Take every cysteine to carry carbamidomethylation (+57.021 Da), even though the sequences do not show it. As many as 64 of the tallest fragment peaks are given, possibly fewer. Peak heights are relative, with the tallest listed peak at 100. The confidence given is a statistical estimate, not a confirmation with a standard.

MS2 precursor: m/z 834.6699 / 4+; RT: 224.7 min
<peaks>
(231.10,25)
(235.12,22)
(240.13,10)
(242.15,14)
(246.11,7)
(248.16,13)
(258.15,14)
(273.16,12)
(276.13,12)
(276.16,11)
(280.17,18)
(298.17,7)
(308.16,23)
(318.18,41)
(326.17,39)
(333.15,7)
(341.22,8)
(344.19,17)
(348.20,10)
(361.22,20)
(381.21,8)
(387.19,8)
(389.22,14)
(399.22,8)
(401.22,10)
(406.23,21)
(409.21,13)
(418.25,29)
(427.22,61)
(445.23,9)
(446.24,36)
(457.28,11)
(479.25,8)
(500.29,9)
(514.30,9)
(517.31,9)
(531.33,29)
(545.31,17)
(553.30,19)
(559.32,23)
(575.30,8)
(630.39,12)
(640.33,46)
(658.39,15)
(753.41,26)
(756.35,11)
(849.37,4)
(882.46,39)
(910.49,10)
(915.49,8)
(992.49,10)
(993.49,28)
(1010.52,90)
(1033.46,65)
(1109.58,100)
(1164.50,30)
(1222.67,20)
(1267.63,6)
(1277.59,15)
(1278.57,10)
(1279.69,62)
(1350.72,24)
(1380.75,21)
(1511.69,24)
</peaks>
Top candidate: ETLTPSELRDLVTQQLPHLMPSNCGLEEK
ID confidence: 0.90
Modified residues: only the fixed ones
Error: -1.0 ppm
Cleavages seen: 9 of 28
Protein's organism: Homo sapiens
Residues the ladder does not order: E1-T2, L3-T4, P5-L16, P17-H18, P21-S22, N23-C24, G25-E27, E28-K29
Fragment assignments:
231.10: b2
258.15: y2-H2O
276.16: y2
326.17: b3-H2O
348.20: internal LPH
387.19: y3-H2O
399.22: internal LTPS
427.22: b4-H2O
445.23: b4
479.25: internal PHLM
575.30: y5
756.35: y13++
849.37: y7
1010.52: b9-NH3
1033.46: y9
1164.50: y10
1277.59: y11
1511.69: y13

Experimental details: Source organism: Homo sapiens. Conditions of this sample: material: cell line; strain: OVKATE. Protease used: trypsin. Fragmentation method: HCD.